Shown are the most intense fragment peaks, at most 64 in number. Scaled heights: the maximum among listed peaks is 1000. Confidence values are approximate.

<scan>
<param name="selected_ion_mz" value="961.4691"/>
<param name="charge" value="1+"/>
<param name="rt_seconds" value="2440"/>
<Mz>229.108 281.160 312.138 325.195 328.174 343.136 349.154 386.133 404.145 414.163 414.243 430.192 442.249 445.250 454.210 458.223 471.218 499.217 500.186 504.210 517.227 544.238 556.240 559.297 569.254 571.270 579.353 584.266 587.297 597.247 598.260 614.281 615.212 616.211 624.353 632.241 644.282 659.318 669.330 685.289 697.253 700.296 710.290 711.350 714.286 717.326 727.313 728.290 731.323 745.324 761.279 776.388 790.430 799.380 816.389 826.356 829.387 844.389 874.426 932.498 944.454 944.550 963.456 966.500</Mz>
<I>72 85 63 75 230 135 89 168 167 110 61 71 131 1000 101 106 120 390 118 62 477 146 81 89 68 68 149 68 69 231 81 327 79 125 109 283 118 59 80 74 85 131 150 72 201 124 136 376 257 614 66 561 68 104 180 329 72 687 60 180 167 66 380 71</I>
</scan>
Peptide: ISDSNPMVV [confident, 99%]
Modifications: none
Molecular formula: C40H68N10O15S
Calculated mass: 960.4586 Da
Error: +3.3 ppm
Share of listed intensity explained: 48%
Bonds covered: 5 of 8
Protein's organism: Homo sapiens
Order not shown by the fragments: I1-S4
Fragment ions:
| m/z | ion |
|---|---|
| 328.17 | int. PMV |
| 404.15 | int. SDSN |
| 414.16 | int. DSNP |
| 445.25 | y4 |
| 499.22 | b5-H2O |
| 517.23 | b5 |
| 559.30 | y5 |
| 597.25 | b6-NH3 |
| 598.26 | b6-NH3 isotope |
| 614.28 | b6 |
| 717.33 | a7 |
| 727.31 | b7-H2O |
| 728.29 | b7-NH3 |
| 745.32 | b7 |
| 816.39 | a8 |
| 844.39 | b8 |
| 944.45 | precursor-NH3 |

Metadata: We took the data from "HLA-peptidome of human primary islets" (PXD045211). The specimen is from Homo sapiens. Sample details: material: pancreatic islets; clinical group: non-diabetic donor; treatment: none (untreated); extract: HLA class I-bound peptides (W6/32 immunoprecipitation). The peptides were analyzed without enzymatic digestion. Spectrometer: timsTOF SCP.